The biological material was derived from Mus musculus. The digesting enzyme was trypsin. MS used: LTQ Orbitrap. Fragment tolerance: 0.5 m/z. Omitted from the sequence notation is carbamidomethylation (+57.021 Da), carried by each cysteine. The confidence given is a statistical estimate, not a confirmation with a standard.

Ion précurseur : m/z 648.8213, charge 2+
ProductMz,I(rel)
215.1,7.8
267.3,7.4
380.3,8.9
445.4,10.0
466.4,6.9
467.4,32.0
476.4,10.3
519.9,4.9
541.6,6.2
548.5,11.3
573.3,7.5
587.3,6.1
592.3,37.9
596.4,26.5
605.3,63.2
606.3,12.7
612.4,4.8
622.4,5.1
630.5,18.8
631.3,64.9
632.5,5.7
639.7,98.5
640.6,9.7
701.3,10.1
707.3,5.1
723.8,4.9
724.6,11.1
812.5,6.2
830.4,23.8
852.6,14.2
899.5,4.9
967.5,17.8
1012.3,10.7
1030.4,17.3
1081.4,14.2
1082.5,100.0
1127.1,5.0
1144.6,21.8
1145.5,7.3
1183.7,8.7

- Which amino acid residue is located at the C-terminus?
  Lysine, K.

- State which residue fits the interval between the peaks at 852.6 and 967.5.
  They sit 114.9 apart, and that matches aspartate (D) (residue mass 115.0).

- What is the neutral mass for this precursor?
  The neutral mass is 1295.628 Da, from (m/z − 1.00728) × 2.

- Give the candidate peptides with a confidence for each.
  #1 ITDDQQESLNK[+6.0201] (0.99)

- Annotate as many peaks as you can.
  [(1082.5, "y9"), (639.7, "precursor-H2O 2+"), (592.3, "y10 2+"), (467.4, "y4"), (596.4, "y5"), (830.4, "b7"), (1144.6, "b10"), (967.5, "y8"), (1030.4, "b9"), (852.6, "y7"), (724.6, "y6"), (1012.3, "b9-H2O"), (701.3, "b6"), (445.4, "b4"), (380.3, "y3"), (1183.7, "y10"), (215.1, "b2"), (573.3, "b5"), (267.3, "y2"), (1145.5, "b10 isotope"), (812.5, "b7-H2O"), (707.3, "y6-NH3"), (899.5, "b8-H2O")]

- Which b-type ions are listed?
  b2, b4, b5, b6, b7, b9 and b10.

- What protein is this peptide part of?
  Lupus La protein homolog (Ssb, P32067), residues 317 to 327.